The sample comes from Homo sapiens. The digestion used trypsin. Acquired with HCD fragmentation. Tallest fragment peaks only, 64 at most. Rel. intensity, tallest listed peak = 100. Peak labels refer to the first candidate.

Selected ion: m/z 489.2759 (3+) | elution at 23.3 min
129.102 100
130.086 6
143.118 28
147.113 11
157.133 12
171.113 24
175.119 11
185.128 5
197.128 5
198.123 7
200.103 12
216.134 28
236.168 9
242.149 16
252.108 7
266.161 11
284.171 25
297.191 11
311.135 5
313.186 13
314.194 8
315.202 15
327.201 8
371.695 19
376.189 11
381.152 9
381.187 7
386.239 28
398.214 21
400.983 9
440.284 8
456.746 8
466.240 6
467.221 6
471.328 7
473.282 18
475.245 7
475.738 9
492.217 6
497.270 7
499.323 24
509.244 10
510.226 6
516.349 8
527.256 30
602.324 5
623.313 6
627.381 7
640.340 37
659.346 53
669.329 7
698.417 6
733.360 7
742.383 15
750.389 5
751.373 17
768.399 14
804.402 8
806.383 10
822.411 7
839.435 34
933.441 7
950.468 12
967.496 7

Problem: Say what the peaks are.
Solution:
147.113  y1
284.171  y2
398.214  y3
527.256  y4
640.340  y5
768.399  y6
839.435  y7
967.496  y8
216.134  b2
315.202  b3
386.239  b4
499.323  b5
627.381  b6
314.194  b6++
698.417  b7
129.102  y1-H2O
130.086  y1-NH3
266.161  y2-H2O
381.187  y3-NH3
509.244  y4-H2O
510.226  y4-NH3
623.313  y5-NH3
750.389  y6-H2O
751.373  y6-NH3
376.189  y6-NH3++
822.411  y7-NH3
950.468  y8-NH3
475.245  y8-H2O++
475.738  y8-NH3++
198.123  b2-H2O
297.191  b3-H2O
471.328  a5
143.118  internal-VA-CO
157.133  internal-AL-CO
171.113  internal-VA
185.128  internal-AL
200.103  internal-QA
242.149  internal-LQ
252.108  internal-NH
313.186  internal-ALQ
381.152  internal-ENH

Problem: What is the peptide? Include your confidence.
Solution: SKVALQAQIENHK
Certainty: 99%

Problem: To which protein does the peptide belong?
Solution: Nesprin-2 (SYNE2, Q8WXH0), residues 4768 to 4780.